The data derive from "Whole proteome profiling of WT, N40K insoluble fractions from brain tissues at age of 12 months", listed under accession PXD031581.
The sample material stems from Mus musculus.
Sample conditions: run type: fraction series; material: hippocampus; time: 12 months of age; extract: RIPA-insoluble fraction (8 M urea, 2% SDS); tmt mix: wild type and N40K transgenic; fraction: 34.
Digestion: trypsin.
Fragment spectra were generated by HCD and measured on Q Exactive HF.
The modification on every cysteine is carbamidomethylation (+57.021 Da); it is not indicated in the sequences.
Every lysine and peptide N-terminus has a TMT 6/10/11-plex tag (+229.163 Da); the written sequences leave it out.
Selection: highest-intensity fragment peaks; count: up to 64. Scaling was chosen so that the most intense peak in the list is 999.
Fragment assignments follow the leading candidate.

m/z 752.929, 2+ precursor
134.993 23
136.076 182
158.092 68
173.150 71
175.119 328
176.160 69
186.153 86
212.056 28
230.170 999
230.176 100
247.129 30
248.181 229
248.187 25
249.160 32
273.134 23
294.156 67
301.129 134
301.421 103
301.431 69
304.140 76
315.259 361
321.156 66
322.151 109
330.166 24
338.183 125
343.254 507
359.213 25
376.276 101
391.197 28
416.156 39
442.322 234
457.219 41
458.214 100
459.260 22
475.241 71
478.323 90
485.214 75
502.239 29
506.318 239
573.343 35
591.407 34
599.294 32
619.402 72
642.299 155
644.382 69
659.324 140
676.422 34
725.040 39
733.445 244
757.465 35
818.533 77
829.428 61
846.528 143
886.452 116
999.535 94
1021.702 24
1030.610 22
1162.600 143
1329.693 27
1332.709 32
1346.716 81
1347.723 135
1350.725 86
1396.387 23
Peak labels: 175.12 is y1 +R, 338.18 is y2 +Y, 475.24 is y3 +H, 659.32 is y5 +PS, 330.17 is y5^2+, 829.43 is y7 +GL, 886.45 is y8 +G, 999.54 is y9 +L, 1162.60 is y10 +Y, 343.25 is b1 +L, 506.32 is b2 +Y, 619.40 is b3 +L, 676.42 is b4 +G, 733.45 is b5 +G, 846.53 is b6 +L, 1030.61 is b8 +PS, 158.09 is y1-NH3, 321.16 is y2-NH3, 458.21 is y3-NH3, 642.30 is y5-NH3, 315.26 is a1, 478.32 is a2, 591.41 is a3, 818.53 is a6, 273.13 is int. HY-CO, 301.13 is int. HY, 304.14 is int. PSH-H2O, 322.15 is int. PSH, 391.20 is int. YLGG, 485.21 is int. PSHY, 136.08 is Imm-Y, 230.17 is intact tag
Interpretation: LYLGGLPSHYR (99%)
Elemental formula: C68[13C]4H110N17[15N]O17
Cleavages seen: 9 of 10
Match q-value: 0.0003
Protein match: Laminin subunit alpha-1 (Lama1, P19137)
Location: 2844-2854
Species: Mus musculus
Observed mass: 1503.843 Da